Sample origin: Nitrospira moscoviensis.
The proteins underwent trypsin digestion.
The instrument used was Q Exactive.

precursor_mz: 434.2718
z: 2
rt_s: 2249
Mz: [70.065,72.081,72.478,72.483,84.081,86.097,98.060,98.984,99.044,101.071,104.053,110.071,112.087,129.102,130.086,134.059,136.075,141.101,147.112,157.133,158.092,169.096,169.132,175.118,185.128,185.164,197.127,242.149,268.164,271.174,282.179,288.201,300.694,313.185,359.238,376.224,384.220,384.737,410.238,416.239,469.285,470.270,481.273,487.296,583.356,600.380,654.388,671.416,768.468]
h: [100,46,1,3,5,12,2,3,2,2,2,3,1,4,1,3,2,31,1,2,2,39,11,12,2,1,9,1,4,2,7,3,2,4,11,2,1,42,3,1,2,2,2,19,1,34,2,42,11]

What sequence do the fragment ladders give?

The precursor ion at m/z 434.2718 carries charge 2+, so its neutral mass is 866.529 Da.

y series, reading in from the C-terminus, initial value water plus a proton (19.018):
y1 175.118: +156.100 = R
y2 288.201: +113.083 = L/I
y3 359.238: +71.037 = A
y4 487.296: +128.058 = Q
y5 600.380: +113.084 = L/I
y6 671.416: +71.036 = A
y7 768.468: +97.052 = P
Step from the final y ion to the whole peptide (MH+): 99.07 = V

For the b series, read from the N-terminus and start from a proton (1.007):
b2 197.127: +196.120 = a gap that could be P + V
b3 268.164: +71.037 = A

Sequence matched: VPALQALR (theoretical mass 866.534 Da). The mass differences alone cannot distinguish L from I.

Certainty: near certain, 99%
What each peak is: {"y1": 175.118, "y2": 288.201, "y3": 359.238, "y4": 487.296, "y5": 600.380, "y5++": 300.694, "y6": 671.416, "y7": 768.468, "y7++": 384.737, "b2": 197.127, "b3": 268.164, "y1-NH3": 158.092, "y2-NH3": 271.174, "y4-H2O": 469.285, "y4-NH3": 470.270, "y5-NH3": 583.356, "y6-NH3": 654.388, "y7-NH3++": 376.224, "a2": 169.132, "int(PA-CO)": 141.101, "int(AL-CO)": 157.133, "int(PA)": 169.096, "int(AL)": 185.128, "int(LQ)": 242.149, "int(PAL)": 282.179, "int(ALQ)": 313.185, "int(ALQA)": 384.220, "int(PALQ)": 410.238, "int(PALQA)": 481.273, "Imm-P": 70.065, "Imm-V": 72.081, "Imm-L/I": 86.097, "Imm-Q": 101.071, "Imm-R-NH3": 112.087}